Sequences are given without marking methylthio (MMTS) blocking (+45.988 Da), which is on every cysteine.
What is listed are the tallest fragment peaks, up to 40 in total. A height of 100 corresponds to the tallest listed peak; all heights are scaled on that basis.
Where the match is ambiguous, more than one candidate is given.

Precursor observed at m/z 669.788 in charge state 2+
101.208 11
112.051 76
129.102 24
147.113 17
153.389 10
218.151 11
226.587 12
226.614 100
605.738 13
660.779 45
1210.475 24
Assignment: KPENSECDATAK
Confidence: probable
Mods: only the fixed ones
Formula: C52H87N15O22S2
Theoretical neutral mass: 1337.5592 Da
Cleavages seen: 3 of 11
Protein: Sortilin (SORT1, Q99523)
Protein's organism: Homo sapiens
Observed mass: 1337.561 Da
Matched peaks: 660.779 = prec-H2O 2+ | 129.102 = y(1)-H2O | 1210.475 = y(11) | 147.113 = y(1) | 605.738 = y(11) 2+ | 218.151 = y(2)

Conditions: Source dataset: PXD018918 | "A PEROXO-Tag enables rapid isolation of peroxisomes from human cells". The specimen is from Homo sapiens. Experimental condition: strain: HEK293T; material: whole-cell lysate; extract: none (whole-cell digest); pool: Control-PEROXO and HA-PEROXO cells combined, high pH fractionated. Proteins were cut into peptides with trypsin. Instrument | Q Exactive HF-X.